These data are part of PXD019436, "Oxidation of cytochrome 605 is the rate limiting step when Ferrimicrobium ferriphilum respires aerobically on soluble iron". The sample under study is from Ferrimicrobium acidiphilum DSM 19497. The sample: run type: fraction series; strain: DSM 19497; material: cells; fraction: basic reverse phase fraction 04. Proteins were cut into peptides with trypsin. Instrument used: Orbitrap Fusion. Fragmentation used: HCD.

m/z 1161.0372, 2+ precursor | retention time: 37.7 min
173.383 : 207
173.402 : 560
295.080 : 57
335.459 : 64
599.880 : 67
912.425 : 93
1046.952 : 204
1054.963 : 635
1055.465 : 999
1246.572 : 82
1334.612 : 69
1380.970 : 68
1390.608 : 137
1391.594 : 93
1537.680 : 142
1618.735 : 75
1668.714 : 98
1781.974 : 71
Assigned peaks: {"1055.465": "y21 2+ 13C", "1054.963": "y21 2+", "1537.680": "y15", "1390.608": "y14", "1668.714": "y16", "912.425": "y9"}
Call: VLPTGGQMFGSGNYWGGGYSSAK
Chance of being right: 0.90
Formula: C104H149N27O32S; Monoisotopic mass: 2320.0583 Da; Cleavages seen: 5 of 22; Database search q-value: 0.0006; Taxon: Ferrimicrobium acidiphilum; Peptide ends: one end was not made by the enzyme; Order taken from the database: V1-L2, P3-Q7, G10-Y14, W15-K23